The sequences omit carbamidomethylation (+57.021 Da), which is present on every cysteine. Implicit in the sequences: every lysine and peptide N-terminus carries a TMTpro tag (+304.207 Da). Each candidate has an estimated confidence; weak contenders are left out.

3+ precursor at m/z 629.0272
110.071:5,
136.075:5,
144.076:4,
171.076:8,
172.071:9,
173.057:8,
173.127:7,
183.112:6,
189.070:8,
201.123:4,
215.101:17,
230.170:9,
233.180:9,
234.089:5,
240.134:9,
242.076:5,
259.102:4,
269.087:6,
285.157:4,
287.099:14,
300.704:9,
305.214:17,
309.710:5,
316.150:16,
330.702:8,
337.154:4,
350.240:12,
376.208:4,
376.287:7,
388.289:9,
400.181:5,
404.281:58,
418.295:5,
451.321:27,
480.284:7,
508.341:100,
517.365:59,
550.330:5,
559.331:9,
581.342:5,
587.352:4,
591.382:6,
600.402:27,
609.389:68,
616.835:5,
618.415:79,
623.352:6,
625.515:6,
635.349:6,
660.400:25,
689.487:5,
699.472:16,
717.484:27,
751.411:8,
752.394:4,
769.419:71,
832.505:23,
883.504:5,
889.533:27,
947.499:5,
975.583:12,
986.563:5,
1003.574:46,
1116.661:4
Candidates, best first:
#1 VITVDGNICTGK, probability 99%
PTMs: only the fixed ones
Elemental formula: C69[13C]14H143N17[15N]4O25S
Intensity explained: 79%
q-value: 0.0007
Species: Homo sapiens
What each peak is: 144.076 [GN-CO internal], 172.071 [GN internal], 173.057 [DG internal], 173.127 [TV-CO internal], 183.112 [TV-H2O internal], 201.123 [TV internal], 215.101 [VD internal], 285.157 [GNI internal], 287.099 [DGN internal], 305.214 [cleaved tag], 316.150 [TVD internal], 376.208 [y4-H2O^2], 376.287 [a1], 400.181 [DGNI internal], 404.281 [b1], 451.321 [y1], 508.341 [y2], 517.365 [b2], 591.382 [y3-H2O], 600.402 [b3-H2O], 609.389 [y3], 618.415 [b3], 623.352 [p-NH3^3], 689.487 [a4], 699.472 [b4-H2O], 717.484 [b4], 751.411 [y4-H2O], 752.394 [y4-NH3], 769.419 [y4], 832.505 [b5], 889.533 [b6], 975.583 [a7], 1003.574 [b7], 1116.661 [b8]

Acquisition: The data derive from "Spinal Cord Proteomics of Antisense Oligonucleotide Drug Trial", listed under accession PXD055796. Origin (species): Homo sapiens. Conditions of this sample: run type: fraction series; material: spinal cord tissue; extract: high-pH reversed-phase peptide fraction; fraction: 06. Protease used: trypsin. Spectra were acquired by HCD fragmentation; the instrument was Orbitrap Astral.